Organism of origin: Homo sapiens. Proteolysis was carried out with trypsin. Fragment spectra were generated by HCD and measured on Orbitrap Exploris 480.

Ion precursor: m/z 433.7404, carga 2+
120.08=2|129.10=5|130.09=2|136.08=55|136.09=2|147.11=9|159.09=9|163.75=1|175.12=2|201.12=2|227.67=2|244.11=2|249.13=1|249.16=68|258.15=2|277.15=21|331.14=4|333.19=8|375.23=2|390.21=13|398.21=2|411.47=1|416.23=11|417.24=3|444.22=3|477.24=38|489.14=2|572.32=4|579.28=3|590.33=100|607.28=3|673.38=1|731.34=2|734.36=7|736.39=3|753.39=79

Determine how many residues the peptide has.
The peptide has 7 residues.

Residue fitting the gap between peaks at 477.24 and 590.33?
That is a gap of 113.09, so it matches leucine or isoleucine (L/I) (residue mass 113.08).

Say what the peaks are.
147.11 → y1
333.19 → y2
390.21 → y3
477.24 → y4
590.33 → y5
753.39 → y6
277.15 → b2
129.10 → y1-H2O
130.09 → y1-NH3
572.32 → y5-H2O
249.16 → a2
201.12 → internal LS
258.15 → internal LSG
331.14 → internal SGW
444.22 → internal LSGW
136.08 → Imm-Y
159.09 → Imm-W

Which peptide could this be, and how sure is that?
IYLSGWK (high, 99%)

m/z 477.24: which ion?
You are looking at y4 at m/z 477.24, which corresponds to the last 4 residues (SGWK), charge 1+.